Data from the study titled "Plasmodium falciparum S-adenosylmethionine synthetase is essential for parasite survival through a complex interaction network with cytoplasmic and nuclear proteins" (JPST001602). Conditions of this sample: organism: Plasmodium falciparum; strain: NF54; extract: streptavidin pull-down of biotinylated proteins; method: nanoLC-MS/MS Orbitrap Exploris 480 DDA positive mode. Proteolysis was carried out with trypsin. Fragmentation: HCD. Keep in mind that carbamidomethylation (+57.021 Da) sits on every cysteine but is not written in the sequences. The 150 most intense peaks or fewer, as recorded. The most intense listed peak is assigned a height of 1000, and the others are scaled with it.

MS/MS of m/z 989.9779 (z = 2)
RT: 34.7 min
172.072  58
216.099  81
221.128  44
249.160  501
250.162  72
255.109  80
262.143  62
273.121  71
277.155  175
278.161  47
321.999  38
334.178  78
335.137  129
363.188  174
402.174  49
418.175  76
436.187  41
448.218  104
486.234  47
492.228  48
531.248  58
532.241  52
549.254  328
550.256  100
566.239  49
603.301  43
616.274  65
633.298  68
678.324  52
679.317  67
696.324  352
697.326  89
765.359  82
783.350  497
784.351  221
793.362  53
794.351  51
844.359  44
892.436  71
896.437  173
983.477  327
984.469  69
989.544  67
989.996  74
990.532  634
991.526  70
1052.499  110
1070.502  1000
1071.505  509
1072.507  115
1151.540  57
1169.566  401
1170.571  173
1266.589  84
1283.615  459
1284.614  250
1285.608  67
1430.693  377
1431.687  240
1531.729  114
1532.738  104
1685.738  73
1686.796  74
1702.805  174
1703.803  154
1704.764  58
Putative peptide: LYGNTFNVSSLSFGETDK - 99%
Formula: C88H131N21O31 | Calculated monoisotopic mass: 1977.9320 Da | Error: +4.7 ppm | Intensity explained: 84% | Cleavages seen: 14 of 17 | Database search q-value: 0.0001 | Measured neutral mass: 1977.941 Da | Order not shown by the fragments: L1-Y2, T5-F6, D17-K18
Fragment assignments:
172.072  GN internal
216.099  NT internal
249.160  a2
250.162  a2 iso1
255.109  GNT-18 internal
262.143  y2
273.121  GNT internal
277.155  b2
278.161  b2 iso1
334.178  b3
335.137  YGN internal
363.188  y3
448.218  b4
492.228  y4
531.248  b5-18
532.241  b5-17
549.254  y5
550.256  y5 iso1
633.298  y12-18^2
678.324  b6-18
679.317  b6-17
696.324  b6
697.326  b6 iso1
783.350  y7
784.351  y7 iso1
793.362  b7-17
892.436  b8-17
896.437  y8
983.477  y9
1052.499  y10-18
1070.502  y10
1071.505  y10 iso1
1072.507  y10 iso2
1151.540  y11-18
1169.566  y11
1170.571  y11 iso1
1266.589  b12-17
1283.615  b12
1284.614  b12 iso1
1285.608  b12 iso2
1430.693  b13
1431.687  b13 iso1
1531.729  y14
1532.738  y14 iso1
1685.738  y16-17
1702.805  y16
1703.803  y16 iso1